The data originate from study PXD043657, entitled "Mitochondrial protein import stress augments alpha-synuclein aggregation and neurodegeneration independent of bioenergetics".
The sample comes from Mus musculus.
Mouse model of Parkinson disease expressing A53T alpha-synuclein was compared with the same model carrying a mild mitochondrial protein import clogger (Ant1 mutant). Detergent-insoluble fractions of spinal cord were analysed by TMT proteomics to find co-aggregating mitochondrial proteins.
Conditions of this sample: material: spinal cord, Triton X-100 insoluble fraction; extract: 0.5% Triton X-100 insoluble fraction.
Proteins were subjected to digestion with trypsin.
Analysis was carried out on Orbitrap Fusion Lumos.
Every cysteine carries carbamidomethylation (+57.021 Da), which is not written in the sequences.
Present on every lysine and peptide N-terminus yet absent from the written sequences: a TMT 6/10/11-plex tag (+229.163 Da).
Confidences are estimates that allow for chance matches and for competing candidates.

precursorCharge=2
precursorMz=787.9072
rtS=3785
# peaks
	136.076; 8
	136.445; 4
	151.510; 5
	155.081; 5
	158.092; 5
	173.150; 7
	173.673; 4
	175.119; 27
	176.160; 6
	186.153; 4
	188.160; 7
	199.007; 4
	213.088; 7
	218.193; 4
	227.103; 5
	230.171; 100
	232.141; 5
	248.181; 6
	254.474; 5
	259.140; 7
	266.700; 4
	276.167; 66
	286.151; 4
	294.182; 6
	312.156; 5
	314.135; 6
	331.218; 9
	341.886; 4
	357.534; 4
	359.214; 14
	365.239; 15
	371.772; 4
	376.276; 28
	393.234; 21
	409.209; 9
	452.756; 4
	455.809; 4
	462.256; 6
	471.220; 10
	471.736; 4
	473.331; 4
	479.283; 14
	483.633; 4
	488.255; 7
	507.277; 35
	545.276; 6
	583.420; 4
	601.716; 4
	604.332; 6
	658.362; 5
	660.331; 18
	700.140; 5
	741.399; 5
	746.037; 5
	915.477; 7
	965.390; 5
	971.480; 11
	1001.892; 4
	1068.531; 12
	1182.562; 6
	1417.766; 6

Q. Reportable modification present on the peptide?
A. None to report.

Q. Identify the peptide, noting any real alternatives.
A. YNPPVDATPDTR (almost certain)

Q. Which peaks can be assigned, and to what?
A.
136.076	Imm-Y
158.092	y1-NH3
175.119	y1
213.088	internal PD
230.171	tag ion
259.140	y2-NH3
276.167	y2
294.182	internal PPV
312.156	internal PVD
314.135	internal TPD
365.239	a1
393.234	b1
409.209	internal PPVD
471.220	y4-NH3
479.283	a2
507.277	b2
604.332	b3
660.331	y6
915.477	b6
971.480	y9
1068.531	y10

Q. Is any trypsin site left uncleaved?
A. No site was missed.

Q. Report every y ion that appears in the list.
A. y1, y2, y6, y9 and y10.

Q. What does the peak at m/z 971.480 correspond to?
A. Assignment for m/z 971.480: y9, i.e. the last 9 residues (PVDATPDTR), charge 1+.